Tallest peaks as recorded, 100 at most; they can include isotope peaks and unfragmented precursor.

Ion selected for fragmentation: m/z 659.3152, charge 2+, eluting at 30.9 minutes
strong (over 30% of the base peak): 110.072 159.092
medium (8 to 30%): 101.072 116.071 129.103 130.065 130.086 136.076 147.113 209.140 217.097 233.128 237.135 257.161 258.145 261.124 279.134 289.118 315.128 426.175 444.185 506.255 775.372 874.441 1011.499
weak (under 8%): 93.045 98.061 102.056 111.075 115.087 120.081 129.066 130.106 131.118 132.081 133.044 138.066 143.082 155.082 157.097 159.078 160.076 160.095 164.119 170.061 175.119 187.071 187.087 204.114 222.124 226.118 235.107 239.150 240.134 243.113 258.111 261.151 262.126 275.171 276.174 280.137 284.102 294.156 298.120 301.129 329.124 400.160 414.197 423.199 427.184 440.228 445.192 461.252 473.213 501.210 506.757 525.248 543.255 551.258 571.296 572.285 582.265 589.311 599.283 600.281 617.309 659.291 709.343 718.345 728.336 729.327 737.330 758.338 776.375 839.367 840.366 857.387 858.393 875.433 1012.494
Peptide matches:
#1 (+42.01)-TYHVGEQWQK: confident, 99%
Mods: acetylation on the N-terminus | Mass error: +0.7 ppm | Intensity explained: 74% | Bonds covered: 8 of 9 | From protein: Fibronectin (FN1, P02751) | Residues whose order the peaks leave open: T1-Y2
Interpreted peaks:
- 110.072: imm H
- 159.092: imm W
- 129.103: y1-H2O
- 775.372: y6
- 289.118: b2-H2O
- 279.134: a2
- 209.140: internal HV-CO
- 147.113: y1
- 101.072: imm Q
- 258.145: y2-NH3
- 136.076: imm Y
- 130.086: y1-NH3
- 444.185: b3
- 237.135: internal HV
- 874.441: y7
- 426.175: b3-H2O
- 1011.499: y8
- 116.071: a1
- 315.128: internal GEQ
- 506.255: y8^2
- 257.161: y2-H2O
- 776.375: y6 13C
- 857.387: b7
- 275.171: y2
- 461.252: y3
- 301.129: internal YH
- 1012.494: y8 13C
- 501.210: internal GEQW
- 572.285: y4-NH3
- 111.075: imm H 13C
- 187.071: internal GE
- 600.281: b5
- 423.199: internal HVGE
- 589.311: y4
- 729.327: b6
- 839.367: b7-H2O
- 571.296: y4-H2O
- 414.197: internal VGEQ
- 506.757: y8^2 13C
- 582.265: b5-H2O
- 543.255: b4
- 758.338: y6-NH3
- 840.366: b7-H2O 13C
- 102.056: imm E
- 445.192: b3 13C
- 258.111: internal EQ
- 159.078: internal GE-CO
- 858.393: b7 13C
- 525.248: b4-H2O
- 280.137: a2 13C
- 130.106: y1-H2O 13C
- 157.097: internal VG
- 160.095: imm W 13C
- 276.174: y2 13C
- 718.345: y5
- 294.156: internal HVG

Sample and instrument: This one is from Homo sapiens. Sample conditions: health: Merkel cell carcinoma; material: extracellular vesicles (exosomes) from cell culture; strain: MCC13. Digestion of the proteins employed trypsin. Precursor fragmentation: HCD.